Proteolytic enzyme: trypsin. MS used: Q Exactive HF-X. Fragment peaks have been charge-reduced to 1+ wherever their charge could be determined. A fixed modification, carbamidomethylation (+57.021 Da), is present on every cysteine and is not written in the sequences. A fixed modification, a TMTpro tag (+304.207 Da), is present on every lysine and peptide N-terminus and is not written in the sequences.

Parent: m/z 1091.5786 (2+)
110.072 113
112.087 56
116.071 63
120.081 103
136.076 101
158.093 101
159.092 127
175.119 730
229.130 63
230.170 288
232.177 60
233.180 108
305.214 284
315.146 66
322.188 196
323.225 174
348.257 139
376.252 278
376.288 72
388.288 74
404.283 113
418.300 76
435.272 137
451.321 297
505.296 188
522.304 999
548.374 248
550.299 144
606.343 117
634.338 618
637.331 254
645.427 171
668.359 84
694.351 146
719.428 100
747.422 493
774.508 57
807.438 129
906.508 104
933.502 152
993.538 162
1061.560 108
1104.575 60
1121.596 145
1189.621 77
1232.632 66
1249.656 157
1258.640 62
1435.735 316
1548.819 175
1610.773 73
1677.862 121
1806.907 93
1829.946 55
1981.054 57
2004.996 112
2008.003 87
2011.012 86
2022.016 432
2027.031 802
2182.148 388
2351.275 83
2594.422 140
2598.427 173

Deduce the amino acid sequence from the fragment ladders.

Precursor neutral mass is 2181.143 Da (m/z 1091.5786, charge state 2+).

With water plus a proton (19.018) as the starting point, the y ladder from the C-terminus reads:
y1 175.119: +156.101 = R
y? 522.304: +347.185 = an open gap
y? 637.331: +115.027 = D
y? 694.351: +57.020 = G
y? 807.438: +113.087 = L/I
y? 906.508: +99.070 = V
y? 993.538: +87.030 = S
y? 1121.596: +128.058 = Q
y? 1249.656: +128.060 = Q
y? 1435.735: +186.079 = W
y? 1548.819: +113.084 = L/I
y? 1677.862: +129.043 = E
y? 1806.907: +129.045 = E
Going from the last y ion to the whole peptide (MH+): 375.24 = A with the terminal +304.21

b ions: N-terminus first, starting mass one proton (1.007):
b1 376.252: +375.245 = A with the terminal +304.21
b2 505.296: +129.044 = E
b3 634.338: +129.042 = E
b4 747.422: +113.084 = L/I
b5 933.502: +186.080 = W
b6 1061.560: +128.058 = Q
b7 1189.621: +128.061 = Q

That gives AEELWQQSVLGD[gap 347.185]R; these steps do not settle the rest. L is written for L/I.

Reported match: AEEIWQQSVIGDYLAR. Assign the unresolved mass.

Gap 347.185 -> YLA (347.185)
Whole peptide: calculated 2181.139 Da, measured 2181.143.

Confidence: 0.99
Identified fragments: 112.09: Imm-R-NH3; 136.08: Imm-Y; 158.09: y1-NH3; 159.09: Imm-W; 175.12: y1; 229.13: y2-NH3; 305.21: cleaved tag; 315.15: int WQ; 348.26: a1; 376.25: b1; 505.30: b2; 522.30: y4; 606.34: a3; 634.34: b3; 637.33: y5; 694.35: y6; 719.43: a4; 747.42: b4; 807.44: y7; 906.51: y8; 933.50: b5; 993.54: y9; 1061.56: b6; 1104.58: y10-NH3; 1121.60: y10; 1189.62: b7; 1232.63: y11-NH3; 1249.66: y11; 1258.64: b8-H2O; 1435.74: y12; 1548.82: y13; 1677.86: y14; 1806.91: y15; 2182.15: p